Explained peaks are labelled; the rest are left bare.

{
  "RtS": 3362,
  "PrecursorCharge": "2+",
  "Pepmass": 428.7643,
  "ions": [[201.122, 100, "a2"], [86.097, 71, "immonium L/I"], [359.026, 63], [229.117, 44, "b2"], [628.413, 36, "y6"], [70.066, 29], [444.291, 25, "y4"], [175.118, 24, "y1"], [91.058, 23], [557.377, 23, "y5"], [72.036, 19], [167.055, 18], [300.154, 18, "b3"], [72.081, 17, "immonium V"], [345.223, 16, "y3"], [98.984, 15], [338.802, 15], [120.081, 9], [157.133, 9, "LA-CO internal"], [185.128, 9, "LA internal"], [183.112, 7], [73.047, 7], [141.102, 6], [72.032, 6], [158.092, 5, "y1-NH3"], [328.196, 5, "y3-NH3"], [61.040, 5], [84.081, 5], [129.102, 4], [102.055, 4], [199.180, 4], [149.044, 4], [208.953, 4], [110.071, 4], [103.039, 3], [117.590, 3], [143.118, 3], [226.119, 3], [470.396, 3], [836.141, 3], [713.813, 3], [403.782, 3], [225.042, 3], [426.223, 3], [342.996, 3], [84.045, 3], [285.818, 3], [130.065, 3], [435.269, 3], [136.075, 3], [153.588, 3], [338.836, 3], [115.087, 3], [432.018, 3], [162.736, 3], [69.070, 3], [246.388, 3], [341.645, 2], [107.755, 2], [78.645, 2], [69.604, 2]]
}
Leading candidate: DLALVGIR (99%)
Modifications: none; Molecular formula: C38H69N11O11; Matched intensity: 55%; Backbone bonds with an ion: 5 of 7; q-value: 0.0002; Organism: Nitrospira moscoviensis

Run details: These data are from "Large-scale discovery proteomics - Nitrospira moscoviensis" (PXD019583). The specimen is from Nitrospira moscoviensis. Sample details: run type: fraction series; strain: M-1; genome: NZ_CP011801.1; material: cells; medium: NOB mineral salts medium with nitrite; setting: membrane bioreactor, steady state; extract: soluble protein fraction, high pH reversed-phase fractionated; fraction: high pH fraction 5. Proteolysis: trypsin. Mass spectrometer used: Q Exactive.